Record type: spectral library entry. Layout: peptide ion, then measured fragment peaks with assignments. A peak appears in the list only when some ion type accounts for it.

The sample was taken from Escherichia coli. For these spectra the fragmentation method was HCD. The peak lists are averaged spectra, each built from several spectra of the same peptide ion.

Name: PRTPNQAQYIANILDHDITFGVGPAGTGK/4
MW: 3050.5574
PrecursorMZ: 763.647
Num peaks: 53
212.103 19 int. PN
215.139 14 int. IT
228.135 12 int. NI
230.113 9 int. AGT
254.161 12 b2
265.650 9 y6 2+
283.656 15 b5 2+
305.181 12 y3
325.187 37 int. VGPA
339.170 20 b6-NH3 2+
344.193 11 y4-H2O
347.685 39 b6 2+
362.204 26 y4
374.691 17 b7-NH3 2+
383.203 22 b7 2+
433.240 15 y5
438.721 13 b8-NH3 2+
447.233 35 b8 2+
520.251 12 b9-NH3 2+
528.764 26 b9 2+
530.294 43 y6
566.304 30 b5
569.306 13 y7-H2O
587.315 100 y7
678.846 9 y14 2+
686.386 20 y8
694.364 33 b6
737.405 16 a7
743.404 56 y9
765.401 43 b7
792.905 8 y16 2+
793.409 9 y16 2+ iso1
865.466 9 a8
890.475 29 y10
893.458 57 b8
906.466 15 y18 2+
933.481 13 y27 3+
941.988 31 y19 2+
974.493 28 b17 2+
991.522 30 y11
998.524 21 y20 2+
1028.525 12 a9
1056.523 32 b9
1072.549 25 b19-H2O 2+
1080.059 22 y21 2+
1104.608 12 y12
1135.579 11 y22-NH3 2+
1169.611 13 b10
1183.607 17 b21 2+
1219.632 15 y13
1356.686 11 y14
1471.716 15 y15
1584.808 13 y16
How sure: near certain, 99%

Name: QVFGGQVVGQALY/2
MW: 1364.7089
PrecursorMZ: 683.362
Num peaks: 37
101.071 34 a1
120.081 74 Imm-F
136.076 78 Imm-Y
182.081 74 y1
200.139 54 a2
210.124 10 b2-H2O
211.107 6 b2-NH3
228.134 42 b2
243.109 15 int. GGQ
257.124 86 int. GQA
277.154 10 y2-H2O
295.165 52 y2
327.202 6 int. QVV
342.177 12 int. GGQV
356.192 17 int. VGQA
358.176 13 b3-NH3
370.208 17 int. GQAL
375.202 9 b3
390.177 31 int. FGGQ
415.197 11 b4-NH3
472.218 19 b5-NH3
599.294 14 b6-H2O
600.276 30 b6-NH3
617.303 44 b6
688.378 9 a7
698.362 32 b7-H2O
699.346 51 b7-NH3
716.372 100 b7
797.429 11 b8-H2O
798.418 15 b8-NH3
815.441 30 b8
872.459 13 b9
982.507 9 b10-H2O
1000.518 19 b10
1053.545 10 b11-H2O
1054.534 15 b11-NH3
1071.556 15 b11
How sure: near certain, 99%